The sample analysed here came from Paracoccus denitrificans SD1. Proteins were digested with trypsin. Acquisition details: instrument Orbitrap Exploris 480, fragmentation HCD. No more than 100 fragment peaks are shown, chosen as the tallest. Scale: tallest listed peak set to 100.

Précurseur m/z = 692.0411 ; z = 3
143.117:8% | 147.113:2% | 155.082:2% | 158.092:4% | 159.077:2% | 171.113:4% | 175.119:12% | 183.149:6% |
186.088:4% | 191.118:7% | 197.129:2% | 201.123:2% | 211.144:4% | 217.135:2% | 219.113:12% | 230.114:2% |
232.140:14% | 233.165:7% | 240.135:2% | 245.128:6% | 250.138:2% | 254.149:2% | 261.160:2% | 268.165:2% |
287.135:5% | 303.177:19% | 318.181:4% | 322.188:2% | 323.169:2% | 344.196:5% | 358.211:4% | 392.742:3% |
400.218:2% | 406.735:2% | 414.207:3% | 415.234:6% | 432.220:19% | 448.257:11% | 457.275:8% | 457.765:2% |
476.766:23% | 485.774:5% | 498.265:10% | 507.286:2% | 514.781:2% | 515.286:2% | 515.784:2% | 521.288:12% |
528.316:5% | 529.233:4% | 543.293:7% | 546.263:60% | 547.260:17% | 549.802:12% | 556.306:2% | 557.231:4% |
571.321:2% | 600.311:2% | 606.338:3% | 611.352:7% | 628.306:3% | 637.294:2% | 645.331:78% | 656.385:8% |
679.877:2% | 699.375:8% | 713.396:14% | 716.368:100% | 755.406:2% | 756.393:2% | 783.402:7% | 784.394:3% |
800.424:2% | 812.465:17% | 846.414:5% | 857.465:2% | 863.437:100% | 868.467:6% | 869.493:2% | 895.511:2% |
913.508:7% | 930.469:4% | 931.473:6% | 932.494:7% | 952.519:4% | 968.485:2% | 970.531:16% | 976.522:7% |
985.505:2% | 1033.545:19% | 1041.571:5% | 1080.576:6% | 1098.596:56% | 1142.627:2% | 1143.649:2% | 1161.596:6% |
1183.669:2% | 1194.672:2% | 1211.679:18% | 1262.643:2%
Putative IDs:
1. LPFVAQGVTGAGLFAVNEAGR (firm, 98%)
Mods: none; Calculated mass: 2073.1007 Da; Precursor error: +0.4 ppm; Matched intensity: 78%; Bond coverage: 18 of 20; Source protein: Glycosyl transferase, family 2 (Pden_0844, A1B0B2); Protein positions: 143-163; Taxon: Paracoccus denitrificans; Measured neutral mass: 2073.101 Da
Fragment ions: 143.117 is VA-CO internal; 158.092 is y1-NH3; 159.077 is TG internal; 171.113 is VA internal; 175.119 is y1; 183.149 is a2; 186.088 is QG internal; 191.118 is FA-CO internal; 201.123 is VT internal; 211.144 is b2; 217.135 is PF-CO internal; 219.113 is FA internal; 230.114 is TGA internal; 232.140 is y2; 233.165 is LF-CO internal; 245.128 is PF internal; 261.160 is LF internal; 287.135 is TGAG internal; 303.177 is y3; 318.181 is FVA internal; 323.169 is y6²⁺; 344.196 is PFV internal; 358.211 is b3; 414.207 is y4-H2O; 415.234 is PFVA internal; 432.220 is y4; 457.275 is b4; 528.316 is b5; 529.233 is y5-NH3; 543.293 is PFVAQ internal; 546.263 is y5; 600.311 is PFVAQG internal; 628.306 is y6-NH3; 645.331 is y6; 713.396 is b7; 716.368 is y7; 812.465 is b8; 846.414 is y8-NH3; 863.437 is y8; 895.511 is b9-H2O; 913.508 is b9; 932.494 is y19²⁺; 952.519 is b10-H2O; 970.531 is b10; 976.522 is y9; 1033.545 is y10; 1041.571 is b11; 1080.576 is b12-H2O; 1098.596 is b12; 1161.596 is y12; 1211.679 is b13; 1262.643 is y13